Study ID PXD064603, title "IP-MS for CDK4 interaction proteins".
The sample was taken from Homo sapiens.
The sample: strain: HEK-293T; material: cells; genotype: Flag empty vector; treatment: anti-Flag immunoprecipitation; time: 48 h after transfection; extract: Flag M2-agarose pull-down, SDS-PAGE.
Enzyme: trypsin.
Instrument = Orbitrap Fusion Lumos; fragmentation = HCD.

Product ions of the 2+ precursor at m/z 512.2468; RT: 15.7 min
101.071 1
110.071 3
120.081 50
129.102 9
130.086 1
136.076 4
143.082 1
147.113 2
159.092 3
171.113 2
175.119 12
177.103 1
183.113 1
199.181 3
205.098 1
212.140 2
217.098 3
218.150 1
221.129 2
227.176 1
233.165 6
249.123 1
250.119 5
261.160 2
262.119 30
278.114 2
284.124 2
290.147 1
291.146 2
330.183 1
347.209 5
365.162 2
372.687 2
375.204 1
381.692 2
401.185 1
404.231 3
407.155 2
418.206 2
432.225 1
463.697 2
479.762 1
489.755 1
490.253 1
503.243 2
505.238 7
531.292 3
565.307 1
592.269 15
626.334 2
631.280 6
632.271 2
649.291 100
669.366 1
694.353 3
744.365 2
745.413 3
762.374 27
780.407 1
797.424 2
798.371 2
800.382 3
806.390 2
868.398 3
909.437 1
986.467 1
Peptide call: GGFLGSSQDR
ID confidence: firm
Modifications: none
Theoretical neutral mass: 1022.4781 Da
Intensity explained: 77%
Bonds covered: 8 of 9
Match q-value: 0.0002
Source protein: Isoform 2 of Type-1 angiotensin II receptor-associated protein (AGTRAP, Q6RW13-2)
Measured neutral mass: 1022.479 Da
Peak labels: 649.291 y6 | 120.081 F immonium | 262.119 b3 | 762.374 y7 | 592.269 y5 | 175.119 y1 | 505.238 y4 | 233.165 internal FL-CO | 631.280 y6-H2O | 347.209 a4 | 404.231 a5 | 632.271 y6-NH3 | 381.692 y7²⁺ | 503.243 precursor-H2O²⁺ | 418.206 y3 | 744.365 y7-H2O | 171.113 internal LG | 261.160 internal FL | 372.687 y7-H2O²⁺ | 375.204 b4 | 205.098 internal GF | 290.147 y2 | 101.071 Q immonium | 177.103 internal GF-CO | 909.437 y8 | 432.225 b5